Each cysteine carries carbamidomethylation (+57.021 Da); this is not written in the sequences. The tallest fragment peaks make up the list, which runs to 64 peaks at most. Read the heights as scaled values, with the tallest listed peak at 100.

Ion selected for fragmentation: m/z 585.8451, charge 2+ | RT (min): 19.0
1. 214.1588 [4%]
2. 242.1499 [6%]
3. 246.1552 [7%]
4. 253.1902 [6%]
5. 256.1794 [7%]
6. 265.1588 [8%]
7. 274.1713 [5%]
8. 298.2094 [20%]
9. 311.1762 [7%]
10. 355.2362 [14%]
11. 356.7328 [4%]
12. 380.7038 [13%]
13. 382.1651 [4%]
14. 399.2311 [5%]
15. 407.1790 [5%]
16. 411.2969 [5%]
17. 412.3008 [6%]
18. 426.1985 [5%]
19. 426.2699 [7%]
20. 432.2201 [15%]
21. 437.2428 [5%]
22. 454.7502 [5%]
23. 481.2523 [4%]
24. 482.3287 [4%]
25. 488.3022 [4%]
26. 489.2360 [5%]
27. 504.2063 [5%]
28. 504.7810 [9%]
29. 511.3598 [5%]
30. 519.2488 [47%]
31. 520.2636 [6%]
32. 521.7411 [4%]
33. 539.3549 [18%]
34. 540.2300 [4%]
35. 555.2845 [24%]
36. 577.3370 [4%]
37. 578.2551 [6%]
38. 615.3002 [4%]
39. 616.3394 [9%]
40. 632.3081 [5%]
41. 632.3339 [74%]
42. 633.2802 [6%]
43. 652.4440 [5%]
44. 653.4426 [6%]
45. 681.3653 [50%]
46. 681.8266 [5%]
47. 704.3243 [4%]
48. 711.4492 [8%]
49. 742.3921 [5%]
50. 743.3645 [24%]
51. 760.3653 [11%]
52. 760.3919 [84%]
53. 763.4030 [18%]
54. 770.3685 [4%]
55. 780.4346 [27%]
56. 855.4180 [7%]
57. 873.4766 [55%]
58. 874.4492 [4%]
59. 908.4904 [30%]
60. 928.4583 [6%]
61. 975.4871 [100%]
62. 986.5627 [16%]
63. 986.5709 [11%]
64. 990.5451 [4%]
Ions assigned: {"246.1552": "y2", "432.2201": "y4", "519.2488": "y5", "632.3339": "y6", "760.3919": "y7", "380.7038": "y7++", "873.4766": "y8", "437.2428": "y8++", "986.5627": "y9", "298.2094": "b3", "411.2969": "b4", "539.3549": "b5", "652.4440": "b6", "615.3002": "y6-NH3", "742.3921": "y7-H2O", "743.3645": "y7-NH3", "511.3598": "a5", "577.3370": "parent-NH3++", "242.1499": "int. IQ", "355.2362": "int. LIQ", "426.2699": "int. ALIQ"}
Best match: IALIQLSADAR (prob. 0.99)
Molecular formula: C51H91N15O16; Calculated mass: 1169.6768 Da; Backbone bonds with an ion: 7 of 10; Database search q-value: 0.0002; Protein's organism: Akkermansia muciniphila; Observed mass: 1169.676 Da

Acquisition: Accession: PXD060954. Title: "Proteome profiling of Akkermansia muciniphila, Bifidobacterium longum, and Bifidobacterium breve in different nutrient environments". The sample under study is from Akkermansia muciniphila ATCC BAA-835. Experimental condition: strain: ATCC BAA-835; treatment: monoculture; medium: BHI base medium; material: cell pellet; time: 24 h. Proteolysis was carried out with trypsin. For these measurements the instrument was timsTOF Pro.